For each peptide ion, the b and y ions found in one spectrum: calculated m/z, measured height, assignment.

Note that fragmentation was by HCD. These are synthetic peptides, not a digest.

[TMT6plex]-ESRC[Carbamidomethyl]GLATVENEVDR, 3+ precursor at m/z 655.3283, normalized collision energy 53
175.119 | 999 "y1"
290.146 | 100 "y2"
301.677 | 70 "b3++"
359.213 | 310 "b1"
381.692 | 20 "b4++"
389.214 | 100 "y3"
410.203 | 70 "b5++"
446.245 | 140 "b2"
466.745 | 60 "b6++"
502.263 | 60 "b7++"
518.257 | 20 "y4"
552.787 | 50 "b8++"
602.346 | 40 "b3"
632.300 | 40 "y5"
761.342 | 30 "y6"
803.386 | 100 "y14++"
819.398 | 20 "b5"
860.411 | 10 "y7"
932.482 | 10 "b6"

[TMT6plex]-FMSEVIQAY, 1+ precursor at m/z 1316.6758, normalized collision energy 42
182.081 | 20 "y1"
377.239 | 609 "b1"
508.279 | 470 "b2"
595.311 | 569 "b3"
724.354 | 999 "b4"
823.422 | 160 "b5"
936.506 | 20 "b6"

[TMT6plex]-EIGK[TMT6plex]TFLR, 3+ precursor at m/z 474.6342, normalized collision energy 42
175.119 | 999 "y1"
288.203 | 60 "y2"
359.213 | 370 "b1"
435.271 | 60 "y3"
443.792 | 360 "b4++"
472.297 | 300 "b2"
475.803 | 100 "y6++"
494.316 | 460 "b5++"
529.318 | 70 "b3"
532.345 | 220 "y7++"
536.319 | 70 "y4"
567.850 | 250 "b6++"
624.392 | 120 "b7++"
950.598 | 50 "y6"

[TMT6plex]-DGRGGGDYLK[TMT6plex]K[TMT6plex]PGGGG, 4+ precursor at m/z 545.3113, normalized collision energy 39
133.061 | 30 "y2"
190.082 | 20 "y3"
247.104 | 60 "y4"
279.664 | 160 "b3++"
308.174 | 20 "b4++"
336.685 | 30 "b5++"
344.156 | 490 "y5"
345.197 | 390 "b1"
365.196 | 10 "b6++"
402.219 | 60 "b2"
422.709 | 999 "b7++"
483.954 | 30 "y10+++"
493.277 | 50 "b10+++"
504.241 | 60 "b8++"
529.840 | 160 "y7++"
560.783 | 30 "b9++"
586.382 | 130 "y8++"
593.009 | 20 "y14+++"
612.016 | 689 "y15+++"
612.363 | 679 "b11+++"
667.913 | 330 "y9++"
701.414 | 110 "y6"
725.427 | 50 "y10++"
739.412 | 60 "b10++"
753.938 | 50 "y11++"
782.448 | 40 "y12++"
810.959 | 110 "y13++"
844.411 | 70 "b7"

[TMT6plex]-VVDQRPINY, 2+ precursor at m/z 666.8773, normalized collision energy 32
182.081 | 20 "y1"
296.124 | 40 "y2"
329.239 | 130 "b1"
414.250 | 150 "b5++"
428.307 | 80 "b2"
506.261 | 60 "y4"
519.319 | 30 "b7++"
543.334 | 909 "b3"
576.340 | 120 "b8++"
662.362 | 20 "y5"
671.393 | 60 "b4"
790.421 | 999 "y6"
827.494 | 30 "b5"
905.448 | 60 "y7"
1004.516 | 170 "y8"